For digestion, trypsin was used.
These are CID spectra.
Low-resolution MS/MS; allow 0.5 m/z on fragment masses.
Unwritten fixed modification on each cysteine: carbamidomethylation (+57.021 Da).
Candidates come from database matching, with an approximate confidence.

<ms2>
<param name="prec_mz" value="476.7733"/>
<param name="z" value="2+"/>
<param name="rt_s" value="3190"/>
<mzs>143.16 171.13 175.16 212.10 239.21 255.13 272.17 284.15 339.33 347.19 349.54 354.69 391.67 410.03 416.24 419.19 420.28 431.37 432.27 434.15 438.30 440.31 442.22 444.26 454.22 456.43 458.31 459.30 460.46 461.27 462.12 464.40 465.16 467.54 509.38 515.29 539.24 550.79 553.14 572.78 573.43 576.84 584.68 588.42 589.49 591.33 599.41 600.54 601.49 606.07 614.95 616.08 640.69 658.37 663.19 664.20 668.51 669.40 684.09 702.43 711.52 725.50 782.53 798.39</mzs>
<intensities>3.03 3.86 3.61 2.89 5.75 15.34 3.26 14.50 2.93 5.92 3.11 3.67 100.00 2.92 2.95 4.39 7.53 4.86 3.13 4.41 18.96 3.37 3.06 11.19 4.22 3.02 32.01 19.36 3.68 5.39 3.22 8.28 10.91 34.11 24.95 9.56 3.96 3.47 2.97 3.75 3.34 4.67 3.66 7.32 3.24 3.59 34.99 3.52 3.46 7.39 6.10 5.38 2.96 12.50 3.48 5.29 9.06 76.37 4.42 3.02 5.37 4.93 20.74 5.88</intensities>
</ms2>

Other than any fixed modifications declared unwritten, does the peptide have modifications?
Yes, the peptide has a heavy SILAC label on K9.

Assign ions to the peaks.
438.30 = y4 | 509.38 = y5 +A | 255.13 = y5²⁺ | 669.40 = y6 +C | 782.53 = y7 +I | 391.67 = y7²⁺ | 171.13 = b2 +GL | 284.15 = b3 +I | 444.26 = b4 +C | 515.29 = b5 +A | 711.52 = b7 +PV | 798.39 = b8 +S | 420.28 = y4-H2O | 143.16 = a2 | 416.24 = a4 | 467.54 = p-H2O²⁺

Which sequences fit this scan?
1) GLICAPVSK[Label:13C(6)15N(2)]	99%

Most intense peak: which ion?
mz=391.67; ion=y7²⁺; description=the last 7 residues (ICAPVSK), charge 2+

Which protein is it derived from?
Riboflavin biosynthesis protein RibBA (ribBA, Q99TA0), residues 54 to 62.